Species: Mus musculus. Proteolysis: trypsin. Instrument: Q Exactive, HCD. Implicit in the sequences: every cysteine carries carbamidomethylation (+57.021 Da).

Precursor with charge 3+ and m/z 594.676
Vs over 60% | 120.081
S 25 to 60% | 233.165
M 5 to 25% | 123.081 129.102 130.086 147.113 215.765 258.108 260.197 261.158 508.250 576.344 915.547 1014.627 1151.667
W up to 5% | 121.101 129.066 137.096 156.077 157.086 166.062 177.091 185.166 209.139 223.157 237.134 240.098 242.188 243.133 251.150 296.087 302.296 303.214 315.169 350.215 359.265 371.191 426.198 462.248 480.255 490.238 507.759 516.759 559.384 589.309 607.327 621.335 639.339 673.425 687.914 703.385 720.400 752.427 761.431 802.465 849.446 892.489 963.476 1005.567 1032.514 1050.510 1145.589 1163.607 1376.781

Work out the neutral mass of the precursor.
The expression (m/z − 1.00728) × 3 evaluates to 1781.006 Da.

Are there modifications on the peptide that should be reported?
No, there is none to report.

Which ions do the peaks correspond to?
147.113,y1
260.197,y2
359.265,y3
559.384,y5
673.425,y6
802.465,y7
915.547,y8
1014.627,y9
1151.667,y10
576.344,y10++
761.431,y13++
261.158,b2
129.102,y1-H2O
130.086,y1-NH3
242.188,y2-H2O
687.914,y12-H2O++
752.427,y13-H2O++
849.446,b7-H2O
703.385,b12-H2O++
233.165,a2
209.139,internal HV-CO
223.157,internal IH-CO
237.134,internal HV
240.098,internal EQ-H2O
243.133,internal LE
251.150,internal IH
258.108,internal EQ
371.191,internal LEQ
508.250,internal EQIH
120.081,Imm-F

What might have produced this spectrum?
FLEQIHVLENSLVLK, 99%